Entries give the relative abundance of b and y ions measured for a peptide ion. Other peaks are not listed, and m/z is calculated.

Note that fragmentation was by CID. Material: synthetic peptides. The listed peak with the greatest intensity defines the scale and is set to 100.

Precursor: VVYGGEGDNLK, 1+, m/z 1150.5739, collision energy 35
mz[362.207] = 2 (b3)
mz[374.240] = 17 (y3)
mz[419.229] = 1 (b4)
mz[476.250] = 1 (b5)
mz[489.267] = 5 (y4)
mz[546.288] = 40 (y5)
mz[605.293] = 5 (b6)
mz[662.314] = 2 (b7)
mz[675.331] = 11 (y6)
mz[732.352] = 21 (y7)
mz[777.341] = 13 (b8)
mz[789.374] = 61 (y8)
mz[891.384] = 13 (b9)
mz[952.437] = 100 (y9)
mz[1004.468] = 40 (b10)
mz[1051.505] = 7 (y10)

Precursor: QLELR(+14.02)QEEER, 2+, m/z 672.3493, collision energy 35
mz[242.150] = 2 (b2)
mz[304.162] = 77 (y2)
mz[345.656] = 1 (y5^2+)
mz[371.193] = 3 (b3)
mz[430.715] = 4 (y6^2+)
mz[433.204] = 20 (y3)
mz[456.251] = 1 (b7^2+)
mz[484.277] = 6 (b4)
mz[487.257] = 65 (y7^2+)
mz[520.772] = 2 (b8^2+)
mz[551.778] = 6 (y8^2+)
mz[562.247] = 7 (y4)
mz[585.293] = 4 (b9^2+)
mz[608.320] = 58 (y9^2+)
mz[654.393] = 100 (b5)
mz[690.305] = 15 (y5)
mz[782.452] = 4 (b6)
mz[860.422] = 2 (y6)
mz[911.495] = 20 (b7)
mz[973.506] = 1 (y7)
mz[1040.537] = 81 (b8)
mz[1169.580] = 26 (b9)

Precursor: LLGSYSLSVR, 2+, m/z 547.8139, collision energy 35
mz[175.119] = 3 (y1)
mz[227.175] = 23 (b2)
mz[274.187] = 2 (y2)
mz[284.197] = 4 (b3)
mz[361.219] = 11 (y3)
mz[362.703] = 2 (y6^2+)
mz[371.229] = 6 (b4)
mz[434.730] = 3 (y8^2+)
mz[474.303] = 10 (y4)
mz[491.272] = 13 (y9^2+)
mz[534.292] = 8 (b5)
mz[561.336] = 20 (y5)
mz[621.324] = 3 (b6)
mz[724.399] = 18 (y6)
mz[734.408] = 3 (b7)
mz[811.431] = 6 (y7)
mz[868.452] = 100 (y8)
mz[920.509] = 2 (b9)
mz[981.536] = 3 (y9)

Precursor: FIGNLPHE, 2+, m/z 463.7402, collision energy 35
mz[261.160] = 26 (b2)
mz[285.119] = 1 (y2)
mz[318.181] = 2 (b3)
mz[382.172] = 13 (y3)
mz[390.206] = 3 (y7^2+)
mz[432.224] = 3 (b4)
mz[495.256] = 4 (y4)
mz[545.308] = 4 (b5)
mz[609.299] = 3 (y5)
mz[666.321] = 100 (y6)
mz[779.420] = 3 (b7)

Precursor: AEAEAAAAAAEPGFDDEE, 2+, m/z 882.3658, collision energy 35
mz[401.167] = 1 (b4)
mz[472.204] = 2 (b5)
mz[507.157] = 1 (y4)
mz[543.241] = 4 (b6)
mz[614.278] = 10 (b7)
mz[685.315] = 28 (b8)
mz[711.247] = 2 (y6)
mz[756.352] = 23 (b9)
mz[808.300] = 100 (y7)
mz[827.389] = 46 (b10)
mz[937.342] = 55 (y8)
mz[956.432] = 78 (b11)
mz[1008.379] = 21 (y9)
mz[1079.416] = 39 (y10)
mz[1150.453] = 13 (y11)
mz[1221.491] = 6 (y12)
mz[1257.575] = 3 (b14)
mz[1292.528] = 2 (y13)
mz[1363.565] = 3 (y14)

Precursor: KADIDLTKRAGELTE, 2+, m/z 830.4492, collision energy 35
mz[315.166] = 10 (b3)
mz[362.192] = 2 (y3)
mz[428.250] = 8 (b4)
mz[521.306] = 5 (b9^2+)
mz[543.277] = 25 (b5)
mz[548.256] = 1 (y5)
mz[556.825] = 3 (b10^2+)
mz[559.314] = 7 (y10^2+)
mz[585.336] = 5 (b11^2+)
mz[616.828] = 5 (y11^2+)
mz[619.293] = 8 (y6)
mz[649.857] = 36 (b12^2+)
mz[656.361] = 13 (b6)
mz[673.370] = 32 (y12^2+)
mz[706.399] = 56 (b13^2+)
mz[730.883] = 29 (y13^2+)
mz[756.923] = 100 (b14^2+)
mz[757.409] = 67 (b7)
mz[766.402] = 75 (y14^2+)
mz[775.394] = 37 (y7)
mz[885.504] = 16 (b8)
mz[903.489] = 26 (y8)
mz[1004.537] = 33 (y9)
mz[1041.605] = 13 (b9)
mz[1112.642] = 10 (b10)
mz[1117.621] = 46 (y10)
mz[1169.664] = 5 (b11)
mz[1232.648] = 34 (y11)
mz[1298.706] = 5 (b12)
mz[1345.732] = 30 (y12)
mz[1411.790] = 1 (b13)
mz[1460.759] = 7 (y13)
mz[1531.796] = 2 (y14)

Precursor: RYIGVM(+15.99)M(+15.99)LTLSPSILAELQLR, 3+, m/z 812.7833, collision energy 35
mz[245.642] = 3 (b4^2+)
mz[288.203] = 14 (y2)
mz[320.172] = 1 (b2)
mz[368.694] = 2 (b6^2+)
mz[416.262] = 33 (y3)
mz[433.256] = 5 (b3)
mz[442.212] = 5 (b7^2+)
mz[478.300] = 6 (y8^2+)
mz[490.277] = 5 (b4)
mz[498.754] = 9 (b8^2+)
mz[521.816] = 2 (y9^2+)
mz[529.346] = 39 (y4)
mz[549.278] = 26 (b9^2+)
mz[570.343] = 65 (y10^2+)
mz[589.346] = 7 (b5)
mz[605.820] = 15 (b10^2+)
mz[613.859] = 29 (y11^2+)
mz[649.336] = 91 (b11^2+)
mz[658.388] = 66 (y5)
mz[670.401] = 8 (y12^2+)
mz[697.862] = 8 (b12^2+)
mz[720.925] = 6 (y13^2+)
mz[729.425] = 99 (y6)
mz[736.381] = 12 (b6)
mz[741.378] = 19 (b13^2+)
mz[777.467] = 18 (y14^2+)
mz[797.920] = 19 (b14^2+)
mz[842.509] = 62 (y7)
mz[850.984] = 4 (y15^2+)
mz[854.462] = 76 (b15^2+)
mz[883.416] = 6 (b7)
mz[889.981] = 32 (b16^2+)
mz[924.502] = 9 (y16^2+)
mz[954.502] = 62 (b17^2+)
mz[955.594] = 46 (y8)
mz[974.036] = 5 (y17^2+)
mz[996.501] = 10 (b8)
mz[1002.547] = 21 (y18^2+)
mz[1011.044] = 64 (b18^2+)
mz[1042.625] = 15 (y9)
mz[1059.089] = 4 (y19^2+)
mz[1075.073] = 53 (b19^2+)
mz[1097.548] = 23 (b9)
mz[1131.615] = 48 (b20^2+)
mz[1139.678] = 100 (y10)
mz[1140.621] = 60 (y20^2+)
mz[1210.632] = 23 (b10)
mz[1226.710] = 39 (y11)
mz[1297.664] = 30 (b11)
mz[1339.794] = 11 (y12)
mz[1440.842] = 3 (y13)
mz[1481.749] = 3 (b13)

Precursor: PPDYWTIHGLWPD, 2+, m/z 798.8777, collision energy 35
mz[231.098] = 5 (y2)
mz[310.140] = 5 (b3)
mz[417.177] = 14 (y3)
mz[469.740] = 1 (y8^2+)
mz[473.203] = 2 (b4)
mz[505.740] = 4 (b8^2+)
mz[534.251] = 23 (b9^2+)
mz[562.780] = 2 (y9^2+)
mz[587.282] = 2 (y5)
mz[590.793] = 54 (b10^2+)
mz[644.311] = 1 (y10^2+)
mz[659.282] = 7 (b5)
mz[683.833] = 100 (b11^2+)
mz[701.825] = 2 (y11^2+)
mz[724.341] = 24 (y6)
mz[732.359] = 12 (b12^2+)
mz[750.351] = 6 (y12^2+)
mz[760.330] = 5 (b6)
mz[837.425] = 3 (y7)
mz[873.414] = 9 (b7)
mz[938.473] = 6 (y8)
mz[1010.473] = 16 (b8)
mz[1067.495] = 5 (b9)
mz[1124.552] = 2 (y9)
mz[1180.579] = 26 (b10)
mz[1287.616] = 2 (y10)
mz[1366.658] = 47 (b11)

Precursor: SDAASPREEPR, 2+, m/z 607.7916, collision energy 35
mz[175.119] = 2 (y1)
mz[203.066] = 1 (b2)
mz[272.172] = 51 (y2)
mz[274.103] = 2 (b3)
mz[392.209] = 1 (y6^2+)
mz[401.214] = 4 (y3)
mz[471.244] = 1 (y8^2+)
mz[472.209] = 1 (b9^2+)
mz[506.762] = 100 (y9^2+)
mz[520.736] = 2 (b10^2+)
mz[529.225] = 5 (b6)
mz[530.257] = 17 (y4)
mz[783.411] = 1 (y6)
mz[814.369] = 8 (b8)
mz[943.412] = 64 (b9)

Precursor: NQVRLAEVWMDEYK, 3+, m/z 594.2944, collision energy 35
mz[243.109] = 12 (b2)
mz[249.643] = 2 (b4^2+)
mz[277.626] = 2 (y4^2+)
mz[306.185] = 5 (b5^2+)
mz[310.176] = 10 (y2)
mz[342.177] = 9 (b3)
mz[343.147] = 5 (y5^2+)
mz[406.225] = 26 (b7^2+)
mz[436.186] = 40 (y6^2+)
mz[439.219] = 7 (y3)
mz[455.759] = 67 (b8^2+)
mz[485.721] = 34 (y7^2+)
mz[498.278] = 10 (b4)
mz[548.799] = 70 (b9^2+)
mz[550.242] = 16 (y8^2+)
mz[554.246] = 36 (y4)
mz[585.760] = 100 (y9^2+)
mz[611.362] = 4 (b5)
mz[614.319] = 18 (b10^2+)
mz[642.302] = 3 (y10^2+)
mz[671.832] = 6 (b11^2+)
mz[682.399] = 12 (b6)
mz[685.286] = 62 (y5)
mz[720.353] = 16 (y11^2+)
mz[736.354] = 16 (b12^2+)
mz[769.887] = 81 (y12^2+)
mz[811.442] = 37 (b7)
mz[817.885] = 15 (b13^2+)
mz[833.917] = 4 (y13^2+)
mz[871.365] = 76 (y6)
mz[910.510] = 35 (b8)
mz[970.434] = 12 (y7)
mz[1096.590] = 2 (b9)
mz[1099.476] = 5 (y8)

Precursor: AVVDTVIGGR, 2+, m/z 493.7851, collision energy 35
mz[171.113] = 30 (b2)
mz[175.119] = 9 (y1)
mz[232.140] = 12 (y2)
mz[270.181] = 17 (b3)
mz[289.162] = 71 (y3)
mz[301.685] = 1 (y6^2+)
mz[359.198] = 3 (y7^2+)
mz[385.208] = 15 (b4)
mz[402.246] = 98 (y4)
mz[408.732] = 27 (y8^2+)
mz[458.267] = 12 (y9^2+)
mz[486.256] = 18 (b5)
mz[501.314] = 26 (y5)
mz[585.324] = 57 (b6)
mz[602.362] = 26 (y6)
mz[698.408] = 41 (b7)
mz[717.389] = 64 (y7)
mz[755.430] = 11 (b8)
mz[812.451] = 2 (b9)
mz[816.457] = 100 (y8)